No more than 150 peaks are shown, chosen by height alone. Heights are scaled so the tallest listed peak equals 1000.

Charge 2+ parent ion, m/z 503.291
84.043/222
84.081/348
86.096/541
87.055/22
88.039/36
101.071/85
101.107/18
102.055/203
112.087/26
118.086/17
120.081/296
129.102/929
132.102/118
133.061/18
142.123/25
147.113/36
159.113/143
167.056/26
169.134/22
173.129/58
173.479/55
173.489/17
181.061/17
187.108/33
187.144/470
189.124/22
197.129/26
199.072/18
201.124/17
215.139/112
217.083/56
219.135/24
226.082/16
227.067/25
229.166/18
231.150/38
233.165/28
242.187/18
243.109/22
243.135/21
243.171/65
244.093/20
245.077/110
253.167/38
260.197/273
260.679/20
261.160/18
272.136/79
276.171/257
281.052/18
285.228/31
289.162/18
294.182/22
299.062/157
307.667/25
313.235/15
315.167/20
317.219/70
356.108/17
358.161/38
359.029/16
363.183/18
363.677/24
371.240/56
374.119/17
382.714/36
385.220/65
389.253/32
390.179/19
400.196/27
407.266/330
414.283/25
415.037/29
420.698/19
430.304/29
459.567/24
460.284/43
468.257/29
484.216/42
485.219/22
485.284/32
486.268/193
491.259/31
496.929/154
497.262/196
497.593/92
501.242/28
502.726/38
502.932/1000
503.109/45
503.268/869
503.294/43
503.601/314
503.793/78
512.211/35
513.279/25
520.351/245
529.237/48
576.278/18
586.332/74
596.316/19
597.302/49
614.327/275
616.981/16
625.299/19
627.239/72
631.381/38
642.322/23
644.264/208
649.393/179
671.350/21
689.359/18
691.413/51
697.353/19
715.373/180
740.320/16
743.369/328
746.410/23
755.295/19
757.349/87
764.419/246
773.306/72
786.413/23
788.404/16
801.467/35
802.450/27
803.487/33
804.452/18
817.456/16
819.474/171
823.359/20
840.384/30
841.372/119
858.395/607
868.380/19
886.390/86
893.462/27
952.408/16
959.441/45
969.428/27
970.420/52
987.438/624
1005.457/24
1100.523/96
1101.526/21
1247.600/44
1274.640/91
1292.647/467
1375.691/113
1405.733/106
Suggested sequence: SVQNFIKGL
Conf.: probable
Mods: none; Matched intensity: 16%; Bonds covered: 6 of 8; From protein: Origin recognition complex subunit 3 (ORC3, Q9UBD5); Species: Homo sapiens
Matched peaks:
Imm-Q-NH3 84.043
Imm-K-NH3 84.081
Imm-L/I 86.096
Imm-N 87.055
Imm-Q 101.071
Imm-K 101.107
Imm-F 120.081
y1 132.102
a2 159.113
b2 187.108
y2 189.124
b3 315.167
y3 317.219
y4 430.304
parent++ 503.294
b5 576.278
b6-H2O 671.350
b6 689.359
y6 691.413
y7-NH3 802.450
b7 817.456
y7 819.474
Another precursor seems to contribute: TLRDQEDEIFKL/3 at m/z 502.93, with b2 215.139, y2 260.197, b3 371.240, y3 407.266, b4 486.268, y4 520.351, b5 614.327, y5 649.393, b6 743.369, y6 764.419, b7 858.395, y7 893.462, b8 987.438, b9 1100.523, b10 1247.600, y10 1292.647, b11 1375.691, y11 1405.733

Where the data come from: Organism of origin: Homo sapiens. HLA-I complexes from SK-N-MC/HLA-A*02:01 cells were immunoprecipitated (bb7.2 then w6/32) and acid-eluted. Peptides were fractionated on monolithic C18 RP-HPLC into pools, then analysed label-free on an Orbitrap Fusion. Sample details: run type: fraction series; strain: SK-N-MC expressing HLA-A*02:01; material: cells; health: Ewing sarcoma; treatment: untreated; extract: HLA class I peptides (bb7.2 immunoprecipitation); fraction: 7. Undigested sample; no protease applied. Run on Orbitrap Fusion.